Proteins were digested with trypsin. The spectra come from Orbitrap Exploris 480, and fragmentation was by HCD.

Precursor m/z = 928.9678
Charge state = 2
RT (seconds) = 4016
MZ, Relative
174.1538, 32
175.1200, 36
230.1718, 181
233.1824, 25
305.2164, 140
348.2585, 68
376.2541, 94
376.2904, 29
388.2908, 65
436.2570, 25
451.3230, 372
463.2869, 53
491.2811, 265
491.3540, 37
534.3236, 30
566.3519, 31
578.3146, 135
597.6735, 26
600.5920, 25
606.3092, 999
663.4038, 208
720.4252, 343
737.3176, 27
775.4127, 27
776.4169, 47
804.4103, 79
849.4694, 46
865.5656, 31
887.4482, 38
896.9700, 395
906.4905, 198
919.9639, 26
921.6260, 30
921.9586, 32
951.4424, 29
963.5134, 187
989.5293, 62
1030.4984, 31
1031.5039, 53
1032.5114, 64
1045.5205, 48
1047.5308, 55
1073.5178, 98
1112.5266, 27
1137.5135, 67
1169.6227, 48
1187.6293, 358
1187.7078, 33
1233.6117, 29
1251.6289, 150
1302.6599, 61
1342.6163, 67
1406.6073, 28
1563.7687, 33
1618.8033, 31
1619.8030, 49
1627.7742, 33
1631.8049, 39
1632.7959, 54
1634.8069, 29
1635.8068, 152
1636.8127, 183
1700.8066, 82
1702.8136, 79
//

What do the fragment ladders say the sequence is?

For precursor m/z 928.9678 and charge 2+: neutral mass 1855.921 Da.

Starting from water plus a proton (19.018), the y series reads from the C-terminus:
y1 451.3230: +432.3052 = K(+304.21)
y2 566.3519: +115.0289 = D
y3 663.4038: +97.0519 = P
y4 720.4252: +57.0214 = G
y5 849.4694: +129.0442 = E
y6 906.4905: +57.0211 = G
y(n) 1251.6289: +345.1384 = a gap, not read here
Last y -> MH+ (whole peptide): 605.30 = a gap (could be D + W, after taking off the terminal +304.21, in either order)

b series from the N-terminal end, starting value H+ (1.007):
b1 376.2541: +375.2468 = A with the terminal +304.21
b2 491.2811: +115.0270 = D
b3 606.3092: +115.0281 = D
b5 804.4103: +198.1011 = a gap (could be P + T, in either order)
b6 951.4424: +147.0321 = M(+15.99)
b(n) 1137.5135: +186.0711 = a gap (could be W, or A + D, or E + G, in either order)
b(n) 1406.6073: +269.0938 = a gap, not read here
MH+ minus water minus the last b ion: 432.31 = K(+304.21)

Putting the steps together: [TMTpro]-ADD<198.1011>M[Oxidation]GEGPDK[TMTpro]. This is not a full sequence.

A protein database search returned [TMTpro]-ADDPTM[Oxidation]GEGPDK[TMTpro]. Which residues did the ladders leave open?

198.1011 = PT (calculated 198.100)
Peptide mass: 1855.912 Da (calculated).

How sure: confident, 99%
Fragment ions:
| m/z | ion |
|---|---|
| 451.3230 | y1+ |
| 566.3519 | y2+ |
| 663.4038 | y3+ |
| 720.4252 | y4+ |
| 849.4694 | y5+ |
| 906.4905 | y6+ |
| 1251.6289 | y9+ |
| 376.2541 | b1+ |
| 491.2811 | b2+ |
| 606.3092 | b3+ |
| 804.4103 | b5+ |
| 951.4424 | b6+ |
| 1137.5135 | b8+ |
| 1406.6073 | b11+ |
| 989.5293 | y7-CH4SO+ |
| 1187.6293 | y9-CH4SO+ |
| 1233.6117 | y9-H2O+ |
| 1302.6599 | y10-CH4SO+ |
| 887.4482 | b6-CH4SO+ |
| 1073.5178 | b8-CH4SO+ |
| 1342.6163 | b11-CH4SO+ |
| 348.2585 | a1+ |
| 463.2869 | a2+ |
| 578.3146 | a3+ |
| 776.4169 | a5+ |
| 896.9700 | precursor-CH4SO++ |
| 919.9639 | precursor-H2O++ |
| 305.2164 | cleaved tag |